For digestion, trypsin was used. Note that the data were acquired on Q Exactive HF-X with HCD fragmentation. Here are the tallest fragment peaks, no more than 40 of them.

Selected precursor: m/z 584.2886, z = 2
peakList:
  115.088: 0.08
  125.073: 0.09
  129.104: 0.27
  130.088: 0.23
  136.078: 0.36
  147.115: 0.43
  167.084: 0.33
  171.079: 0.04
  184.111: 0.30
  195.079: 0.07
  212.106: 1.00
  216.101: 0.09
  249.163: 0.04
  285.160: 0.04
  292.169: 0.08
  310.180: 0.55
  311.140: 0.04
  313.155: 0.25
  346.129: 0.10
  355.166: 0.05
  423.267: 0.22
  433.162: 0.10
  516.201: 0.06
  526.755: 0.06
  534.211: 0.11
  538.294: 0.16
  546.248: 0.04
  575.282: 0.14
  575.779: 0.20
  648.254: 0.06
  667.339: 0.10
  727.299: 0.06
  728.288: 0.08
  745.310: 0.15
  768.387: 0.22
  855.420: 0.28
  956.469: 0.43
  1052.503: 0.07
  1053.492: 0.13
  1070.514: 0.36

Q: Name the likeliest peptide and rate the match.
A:
* PNTSTEDIYK: very high, 99%

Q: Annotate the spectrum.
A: 129.104 -> y1-H2O, 130.088 -> y1-NH3, 136.078 -> imm Y, 147.115 -> y1, 184.111 -> a2, 195.079 -> b2-NH3, 212.106 -> b2, 216.101 -> internal NT, 285.160 -> a3, 292.169 -> y2-H2O, 310.180 -> y2, 313.155 -> b3, 346.129 -> internal TED, 423.267 -> y3, 433.162 -> internal STED, 526.755 -> y9-H2O²⁺, 538.294 -> y4, 575.282 -> parent-H2O²⁺, 575.779 -> parent-NH3²⁺, 667.339 -> y5, 727.299 -> b7-H2O, 728.288 -> b7-NH3, 745.310 -> b7, 768.387 -> y6, 855.420 -> y7, 956.469 -> y8, 1052.503 -> y9-H2O, 1053.492 -> y9-NH3, 1070.514 -> y9

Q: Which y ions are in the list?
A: y1, y2, y3, y4, y5, y6, y7, y8 and y9.

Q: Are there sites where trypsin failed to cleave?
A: No site was missed.

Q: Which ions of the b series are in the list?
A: b2, b3 and b7.

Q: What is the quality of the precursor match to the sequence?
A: From the calculated m/z, 584.2800, an error of +14.6 ppm follows.